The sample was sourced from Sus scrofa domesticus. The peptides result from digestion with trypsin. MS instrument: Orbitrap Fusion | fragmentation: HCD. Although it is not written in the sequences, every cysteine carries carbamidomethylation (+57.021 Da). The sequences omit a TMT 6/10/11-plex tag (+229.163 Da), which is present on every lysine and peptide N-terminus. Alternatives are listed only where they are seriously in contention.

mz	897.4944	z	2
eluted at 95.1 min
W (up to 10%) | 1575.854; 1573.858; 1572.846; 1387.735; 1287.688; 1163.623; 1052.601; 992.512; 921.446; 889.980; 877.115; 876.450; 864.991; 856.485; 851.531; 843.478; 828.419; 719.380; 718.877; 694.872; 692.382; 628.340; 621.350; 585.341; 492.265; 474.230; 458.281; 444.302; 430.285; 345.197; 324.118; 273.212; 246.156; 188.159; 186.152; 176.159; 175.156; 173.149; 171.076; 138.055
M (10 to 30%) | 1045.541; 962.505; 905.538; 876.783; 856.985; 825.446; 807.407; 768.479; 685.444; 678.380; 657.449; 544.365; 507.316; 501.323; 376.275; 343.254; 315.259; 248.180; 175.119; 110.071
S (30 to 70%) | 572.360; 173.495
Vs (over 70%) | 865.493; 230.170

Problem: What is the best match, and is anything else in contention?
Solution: LTGAIM[Oxidation]HFGNMK (almost certain, 99%)

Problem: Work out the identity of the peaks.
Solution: 376.275 is y1 +K | 507.316 is y2 +M | 678.380 is y4 +GN | 825.446 is y5 +F | 962.505 is y6 +H | 343.254 is b1 +L | 444.302 is b2 +T | 501.323 is b3 +G | 572.360 is b4 +A | 685.444 is b5 +I | 1045.541 is y7-CH4SO | 1387.735 is y11-CH4SO | 768.479 is b6-CH4SO | 905.538 is b7-CH4SO | 1052.601 is b8-CH4SO | 315.259 is a1 | 544.365 is a4 | 657.449 is a5 | 865.493 is p-CH4SO++ | 110.071 is imm(H) | 230.170 is whole tag

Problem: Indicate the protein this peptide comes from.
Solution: Myosin-7 (MYH7, P79293), residues 352 to 363 (other genes whose proteins hold it: 15).